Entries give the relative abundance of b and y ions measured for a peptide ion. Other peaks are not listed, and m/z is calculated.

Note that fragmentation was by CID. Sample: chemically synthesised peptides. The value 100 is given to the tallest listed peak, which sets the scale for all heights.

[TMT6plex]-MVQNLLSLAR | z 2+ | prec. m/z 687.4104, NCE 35
246.156 3 y2
359.240 6 y3
361.211 52 b1
446.272 15 y4
460.279 34 b2
559.356 15 y5
588.338 34 b3
672.440 20 y6
702.381 59 b4
786.483 31 y7
815.465 66 b5
914.542 68 y8
928.549 57 b6
1013.610 100 y9
1015.581 39 b7
1128.665 14 b8
1199.702 43 b9

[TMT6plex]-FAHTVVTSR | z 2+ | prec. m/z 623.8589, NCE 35
175.119 3 y1
231.637 4 y4^2
262.151 5 y2
343.695 40 b4^2
363.199 9 y3
377.239 65 b1
393.229 30 b5^2
400.225 2 y7^2
435.743 2 y8^2
442.763 32 b6^2
448.276 62 b2
462.267 18 y4
493.287 7 b7^2
536.803 9 b8^2
561.336 24 y5
585.335 43 b3
662.383 53 y6
686.382 26 b4
785.451 45 b5
799.442 84 y7
870.479 100 y8
884.519 47 b6
985.567 6 b7
1072.599 14 b8

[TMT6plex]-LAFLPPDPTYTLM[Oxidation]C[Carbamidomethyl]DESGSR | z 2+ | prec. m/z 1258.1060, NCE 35
414.291 15 b2
535.247 10 y5
561.360 54 b3
674.444 100 b4
771.497 4 b5
810.305 2 y7
921.388 13 y16^2
983.576 71 b7
1171.472 2 y10
1181.677 4 b9
1334.535 2 y11
1344.740 2 b10
1532.636 88 y13
1647.662 6 y14
1744.715 8 y15
1841.768 83 y16
1954.852 6 y17
1980.965 4 b15

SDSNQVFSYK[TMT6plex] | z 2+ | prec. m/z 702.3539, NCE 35
376.276 40 y1
500.787 2 y6^2
532.200 12 b5
539.339 25 y2
557.808 4 y7^2
601.324 8 y8^2
626.371 52 y3
631.268 37 b6
773.440 100 y4
778.337 13 b7
865.369 8 b8
872.508 27 y5
1000.567 6 y6
1028.432 10 b9

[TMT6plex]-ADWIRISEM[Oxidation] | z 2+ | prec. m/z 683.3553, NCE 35
416.234 7 b2
436.253 1 b5^2
600.832 8 b8^2
602.314 1 b3
651.313 100 y5
950.476 5 y7

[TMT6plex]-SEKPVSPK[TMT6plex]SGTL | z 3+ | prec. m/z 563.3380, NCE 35
233.150 6 y2
287.674 39 b3^2
336.200 6 b4^2
377.203 16 y4
385.734 61 b5^2
416.260 68 y6^2
429.250 74 b6^2
446.245 6 b2
459.777 81 y7^2
477.777 29 b7^2
509.311 13 y8^2
574.340 100 b3
621.885 3 y10^2
656.405 64 b8^2
671.393 3 b4
699.922 16 b9^2
728.432 35 b10^2
734.461 3 y5
770.461 52 b5
778.956 10 b11^2
831.514 64 y6
857.493 32 b6
918.546 48 y7

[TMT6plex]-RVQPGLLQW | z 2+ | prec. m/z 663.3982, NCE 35
333.156 2 y2
384.240 3 b5^2
386.271 3 b1
440.782 11 b6^2
446.240 1 y3
485.340 3 b2
497.324 22 b7^2
561.353 100 b8^2
613.398 23 b3
713.398 16 y6
767.473 3 b5
880.557 11 b6
993.641 21 b7
1121.699 6 b8

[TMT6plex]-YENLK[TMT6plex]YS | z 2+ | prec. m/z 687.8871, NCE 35
393.234 12 b1
522.276 30 b2
553.834 100 b5^2
626.371 14 y3
635.366 99 b6^2
636.319 28 b3
739.455 7 y4
749.403 11 b4
853.498 28 y5
982.541 21 y6

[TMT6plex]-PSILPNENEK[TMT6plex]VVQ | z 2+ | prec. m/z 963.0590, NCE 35
414.255 13 b2
527.339 22 b3
640.423 38 b4
699.893 3 y10^2
702.471 7 y4
737.476 1 b5
756.435 2 y11^2
790.956 33 b10^2
799.951 2 y12^2
831.514 4 y5
840.490 57 b11^2
851.519 2 b6
890.024 100 b12^2
945.557 33 y6
980.561 4 b7
1074.599 1 y7
1094.604 2 b8
1188.642 1 y8
1223.647 7 b9
1285.695 50 y9
1398.779 13 y10
1511.863 2 y11
1679.973 1 b11